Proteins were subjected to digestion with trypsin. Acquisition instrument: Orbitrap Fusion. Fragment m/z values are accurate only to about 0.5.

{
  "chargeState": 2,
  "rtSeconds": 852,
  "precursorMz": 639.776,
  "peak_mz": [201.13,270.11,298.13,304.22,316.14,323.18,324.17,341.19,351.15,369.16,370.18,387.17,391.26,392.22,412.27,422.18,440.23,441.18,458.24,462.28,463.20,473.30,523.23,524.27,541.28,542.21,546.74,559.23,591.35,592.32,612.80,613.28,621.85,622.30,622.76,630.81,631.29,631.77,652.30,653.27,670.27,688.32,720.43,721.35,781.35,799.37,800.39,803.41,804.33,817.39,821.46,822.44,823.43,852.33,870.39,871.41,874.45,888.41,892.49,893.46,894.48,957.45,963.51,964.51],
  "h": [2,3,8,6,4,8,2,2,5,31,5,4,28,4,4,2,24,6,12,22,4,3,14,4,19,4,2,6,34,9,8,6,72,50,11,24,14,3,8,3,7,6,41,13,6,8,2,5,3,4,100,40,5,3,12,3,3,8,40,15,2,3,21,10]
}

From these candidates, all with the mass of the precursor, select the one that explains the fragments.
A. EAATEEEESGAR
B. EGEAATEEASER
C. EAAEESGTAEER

The answer is EGEAATEEASER, option B. Count the b and y ions that match: 3 for A, 16 for B and 2 for C.

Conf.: 0.99
Fragment annotation:
298.13 → b3-H2O
304.22 → y2
316.14 → b3
369.16 → b4-H2O
387.17 → b4
391.26 → y3
392.22 → y3 isotope
440.23 → b5-H2O
458.24 → b5
462.28 → y4
463.20 → y4 isotope
541.28 → b6-H2O
542.21 → b6-H2O isotope
559.23 → b6
591.35 → y5
592.32 → y5 isotope
630.81 → prec-H2O++
670.27 → b7-H2O
688.32 → b7
720.43 → y6
721.35 → y6 isotope
799.37 → b8-H2O
800.39 → b8-H2O isotope
803.41 → y7-H2O
817.39 → b8
821.46 → y7
822.44 → y7 isotope
870.39 → b9-H2O
871.41 → b9-H2O isotope
874.45 → y8-H2O
888.41 → b9
892.49 → y8
893.46 → y8 isotope
957.45 → b10-H2O
963.51 → y9
964.51 → y9 isotope